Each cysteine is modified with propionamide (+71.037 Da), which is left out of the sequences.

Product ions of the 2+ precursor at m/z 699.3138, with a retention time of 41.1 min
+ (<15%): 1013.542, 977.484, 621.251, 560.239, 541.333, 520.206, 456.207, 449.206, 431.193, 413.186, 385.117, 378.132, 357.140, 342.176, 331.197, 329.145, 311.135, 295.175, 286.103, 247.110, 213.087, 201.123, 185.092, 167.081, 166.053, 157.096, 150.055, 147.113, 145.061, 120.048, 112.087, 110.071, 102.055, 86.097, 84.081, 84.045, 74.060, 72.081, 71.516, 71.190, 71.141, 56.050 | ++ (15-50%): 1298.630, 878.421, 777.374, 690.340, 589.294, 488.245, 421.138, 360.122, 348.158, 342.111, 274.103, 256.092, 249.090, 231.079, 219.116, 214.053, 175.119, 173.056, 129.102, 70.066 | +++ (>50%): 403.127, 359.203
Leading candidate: (carb)-ETM(ox)VTSTTEPSR
Confidence in the match: 0.90
Formula: C54H92N16O25S
Monoisotopic mass: 1396.6140 Da
Mass error: -0.7 ppm
Share of listed intensity explained: 72%
Bonds covered: 10 of 11
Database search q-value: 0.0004
Neutral mass: 1396.613 Da
Peaks accounted for:
70.066 → immonium P
72.081 → immonium V
74.060 → immonium T
84.045 → immonium E-H2O
102.055 → immonium E
112.087 → immonium R-NH3
145.061 → a1
157.096 → int PS-CO
167.081 → int PS-H2O
173.056 → b1
175.119 → y1
185.092 → int PS
201.123 → int VT
219.116 → int M(ox)V-CO
231.079 → int TM(ox)-H2O
247.110 → int M(ox)V
249.090 → int TM(ox)
256.092 → b2-H2O
274.103 → b2
342.176 → y3-NH3
348.158 → int TM(ox)V
357.140 → b3-CH4SO
359.203 → y3
403.127 → b3-H2O
421.138 → b3
449.206 → int TM(ox)VT
456.207 → b4-CH4SO
488.245 → y4
520.206 → b4
589.294 → y5
621.251 → b5
690.340 → y6
777.374 → y7
878.421 → y8
977.484 → y9

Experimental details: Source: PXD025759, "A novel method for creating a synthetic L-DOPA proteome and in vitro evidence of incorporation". Sample: Homo sapiens. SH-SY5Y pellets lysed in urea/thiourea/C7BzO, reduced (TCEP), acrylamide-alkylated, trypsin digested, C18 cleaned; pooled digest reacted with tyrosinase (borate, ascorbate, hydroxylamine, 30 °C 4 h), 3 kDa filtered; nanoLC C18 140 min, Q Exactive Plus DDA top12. Experimental condition: strain: SH-SY5Y; material: cell lysate tryptic digest (pooled, untreated cells); treatment: tyrosinase conversion; dose: tyrosinase:peptide 1:1. Cleavage enzyme: trypsin.